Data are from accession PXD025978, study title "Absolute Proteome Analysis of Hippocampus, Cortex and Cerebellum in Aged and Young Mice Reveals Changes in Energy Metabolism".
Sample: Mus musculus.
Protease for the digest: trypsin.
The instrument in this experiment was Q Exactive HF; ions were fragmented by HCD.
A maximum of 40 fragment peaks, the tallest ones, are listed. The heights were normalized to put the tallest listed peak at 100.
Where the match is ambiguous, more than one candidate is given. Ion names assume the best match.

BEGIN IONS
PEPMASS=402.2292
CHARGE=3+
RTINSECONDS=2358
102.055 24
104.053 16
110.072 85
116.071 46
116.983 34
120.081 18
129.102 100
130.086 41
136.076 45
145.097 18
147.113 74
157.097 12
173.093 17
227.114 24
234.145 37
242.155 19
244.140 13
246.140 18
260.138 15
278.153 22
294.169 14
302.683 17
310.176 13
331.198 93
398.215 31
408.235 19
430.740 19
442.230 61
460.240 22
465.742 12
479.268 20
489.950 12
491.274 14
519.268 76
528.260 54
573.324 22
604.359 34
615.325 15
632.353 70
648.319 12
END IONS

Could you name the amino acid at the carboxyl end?
K, lysine.

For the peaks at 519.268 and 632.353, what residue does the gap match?
A gap of 113.085 fits leucine or isoleucine (L/I), residue mass 113.084.

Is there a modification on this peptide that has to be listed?
No modifications to list.

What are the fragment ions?
147.113 y1, 234.145 y2, 331.198 y3, 460.240 y4, 573.324 y5, 519.268 b4, 260.138 b4(2+), 632.353 b5, 129.102 y1-18, 130.086 y1-17, 157.097 y3-18(2+), 442.230 y4-18, 615.325 b5-17, 491.274 a4, 604.359 a5, 102.055 imm. E, 136.076 imm. Y

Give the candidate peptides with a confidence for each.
{"YRAQLLEPSK": 0.99}

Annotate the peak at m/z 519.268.
m/z 519.268 represents b4, namely the first 4 residues (YRAQ), charge 1+.

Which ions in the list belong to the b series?
b4 and b5.

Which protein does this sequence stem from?
Developmentally-regulated GTP-binding protein 2 (Drg2, Q9QXB9), residues 37 to 46.

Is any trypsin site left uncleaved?
1 left uncut: after R2.